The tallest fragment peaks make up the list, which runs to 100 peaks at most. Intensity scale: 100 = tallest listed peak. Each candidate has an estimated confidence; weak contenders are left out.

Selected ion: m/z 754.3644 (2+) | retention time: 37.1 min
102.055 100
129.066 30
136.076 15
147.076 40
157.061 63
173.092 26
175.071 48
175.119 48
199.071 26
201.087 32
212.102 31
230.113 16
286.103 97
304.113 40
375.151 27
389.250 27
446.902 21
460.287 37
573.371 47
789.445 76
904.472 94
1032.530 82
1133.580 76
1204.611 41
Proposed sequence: SSEATQDSELATLR
How sure: 0.99
Could also be: none
Mods: none
Chemical formula: C60H102N18O27
Mass error: -1.3 ppm
Bonds covered: 10 of 13
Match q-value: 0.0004
Protein: Angiopoietin-related protein 6 (Angptl6, Q8R0Z6)
Position in protein: 45-58
Order not shown by the fragments: S8-E9, T12-L13
Peak identities:
* 175.12 = y1
* 389.25 = y3
* 460.29 = y4
* 573.37 = y5
* 789.45 = y7
* 904.47 = y8
* 1032.53 = y9
* 1133.58 = y10
* 1204.61 = y11
* 175.07 = b2
* 304.11 = b3
* 375.15 = b4
* 157.06 = b2-H2O
* 286.10 = b3-H2O
* 147.08 = a2
* 173.09 = internal-AT
* 201.09 = internal-EA
* 212.10 = internal-TQ-H2O
* 230.11 = internal-TQ
* 102.06 = immonium E

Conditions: Sample from Mus musculus. Sample conditions: strain: CD1; material: plasma; extract: heparin-bound fraction; health: normal pancreas. Proteolytic enzyme: trypsin. Mass spectrometer: Q Exactive.